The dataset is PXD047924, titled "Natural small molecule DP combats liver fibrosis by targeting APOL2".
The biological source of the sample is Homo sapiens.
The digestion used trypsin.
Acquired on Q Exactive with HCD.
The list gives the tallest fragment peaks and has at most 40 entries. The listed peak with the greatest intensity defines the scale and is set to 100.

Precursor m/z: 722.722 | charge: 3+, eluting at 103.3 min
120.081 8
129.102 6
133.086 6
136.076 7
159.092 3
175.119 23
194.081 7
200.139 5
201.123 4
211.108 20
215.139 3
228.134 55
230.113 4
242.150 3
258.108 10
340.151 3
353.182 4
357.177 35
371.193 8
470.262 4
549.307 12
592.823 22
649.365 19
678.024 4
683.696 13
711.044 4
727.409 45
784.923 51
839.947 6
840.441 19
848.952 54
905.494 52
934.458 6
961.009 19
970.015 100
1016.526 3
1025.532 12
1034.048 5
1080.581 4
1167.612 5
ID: VQELQDK[Formyl]LSPLAQELRDR (high)
Mods: formylation on K7
Chemical formula: C92H156N28O32
Monoisotopic mass: 2165.1440 Da
Explained intensity: 89%
Bonds covered: 10 of 17
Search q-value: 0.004
Protein: Apolipoprotein A-I (APOA1, P15497)
Protein positions: 157-174
Species: Bos taurus
Precursor neutral mass: 2165.144 Da
Explained peaks:
175.12  y1
549.31  y9(2+)
592.82  y10(2+)
649.37  y11(2+)
727.41  y12(2+)
784.92  y13(2+)
848.95  y14(2+)
905.49  y15(2+)
970.02  y16(2+)
1034.05  y17(2+)
228.13  b2
357.18  b3
470.26  b4
1080.58  y9-17
1167.61  y10-17
839.95  y14-18(2+)
840.44  y14-17(2+)
961.01  y16-18(2+)
1025.53  y17-17(2+)
211.11  b2-17
340.15  b3-17
200.14  a2
201.12  internal LS
230.11  internal QE-28
242.15  internal LQ
258.11  internal QE
353.18  internal QEL-18
371.19  internal QEL